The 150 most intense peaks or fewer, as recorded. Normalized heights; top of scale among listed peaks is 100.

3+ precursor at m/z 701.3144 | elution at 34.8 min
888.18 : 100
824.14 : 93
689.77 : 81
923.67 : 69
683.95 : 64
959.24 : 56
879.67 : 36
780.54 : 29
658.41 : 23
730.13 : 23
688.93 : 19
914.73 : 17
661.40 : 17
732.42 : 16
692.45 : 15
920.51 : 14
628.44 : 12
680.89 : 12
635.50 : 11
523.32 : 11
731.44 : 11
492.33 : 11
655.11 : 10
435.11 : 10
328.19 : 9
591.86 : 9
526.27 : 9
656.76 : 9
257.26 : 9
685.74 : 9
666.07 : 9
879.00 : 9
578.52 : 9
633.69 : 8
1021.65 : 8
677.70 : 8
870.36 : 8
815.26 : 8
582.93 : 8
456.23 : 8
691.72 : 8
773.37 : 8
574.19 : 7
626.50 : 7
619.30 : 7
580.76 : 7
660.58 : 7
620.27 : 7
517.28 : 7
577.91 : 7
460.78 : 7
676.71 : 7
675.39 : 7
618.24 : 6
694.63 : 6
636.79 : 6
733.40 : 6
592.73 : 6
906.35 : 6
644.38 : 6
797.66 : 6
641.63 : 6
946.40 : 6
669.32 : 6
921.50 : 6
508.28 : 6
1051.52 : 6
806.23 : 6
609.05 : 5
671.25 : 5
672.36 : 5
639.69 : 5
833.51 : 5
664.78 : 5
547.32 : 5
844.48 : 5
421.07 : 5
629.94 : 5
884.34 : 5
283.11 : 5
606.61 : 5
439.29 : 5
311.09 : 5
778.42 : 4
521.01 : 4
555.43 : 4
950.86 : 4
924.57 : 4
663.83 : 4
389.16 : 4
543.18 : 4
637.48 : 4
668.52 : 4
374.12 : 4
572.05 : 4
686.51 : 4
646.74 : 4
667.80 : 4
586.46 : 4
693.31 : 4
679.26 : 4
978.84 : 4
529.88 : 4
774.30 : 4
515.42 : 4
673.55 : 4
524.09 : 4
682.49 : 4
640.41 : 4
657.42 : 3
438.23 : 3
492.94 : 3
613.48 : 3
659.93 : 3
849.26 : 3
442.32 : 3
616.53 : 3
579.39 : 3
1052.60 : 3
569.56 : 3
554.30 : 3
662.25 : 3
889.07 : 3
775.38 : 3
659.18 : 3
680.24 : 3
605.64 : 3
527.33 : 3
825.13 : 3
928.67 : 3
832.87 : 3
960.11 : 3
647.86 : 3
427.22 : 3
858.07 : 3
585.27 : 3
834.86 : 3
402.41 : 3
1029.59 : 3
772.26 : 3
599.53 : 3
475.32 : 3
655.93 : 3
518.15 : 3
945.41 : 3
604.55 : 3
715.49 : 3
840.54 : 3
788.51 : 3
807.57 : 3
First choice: ANAAQSTADQAMSTANSANQK plus a sodium ion in place of a proton (+21.982 Da), site not determined
Confidence: 0.90
Protein match: Lipoprotein (BAE27_07900, A0A1E7YZ59) | Taxon: Acidithiobacillus caldus | Neutral mass: 2100.921 Da
Explained peaks: 257.26 b3 or y2-18, 328.19 b4, 456.23 b5, 547.32 y5, 591.86 b12^2, 635.50 b13^2, 661.40 y6, 662.25 y6 iso1, 730.13 y14^2, 732.42 y7, 733.40 y7 iso1, 780.54 y15^2, 824.14 y16^2, 833.51 y8, 879.00 y17-18^2, 888.18 y17^2, 914.73 b19^2 or y18-18^2, 920.51 y9, 921.50 y9 iso1, 923.67 y18^2, 959.24 y19^2

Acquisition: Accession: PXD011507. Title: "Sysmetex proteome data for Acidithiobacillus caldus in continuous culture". Origin (species): Acidithiobacillus caldus. Experimental condition: strain: DSM 8584; genome: GCF_000175575.2; setting: axenic continuous culture, 38 °C; medium: Mackintosh basal salt medium with 5 mM potassium tetrathionate, pH 2.0. Protein digestion was performed with trypsin. The peptide ions were fragmented by CID; the mass spectrometer was LTQ Orbitrap Elite. Fragments were measured at unit resolution, so match them within 0.5 m/z.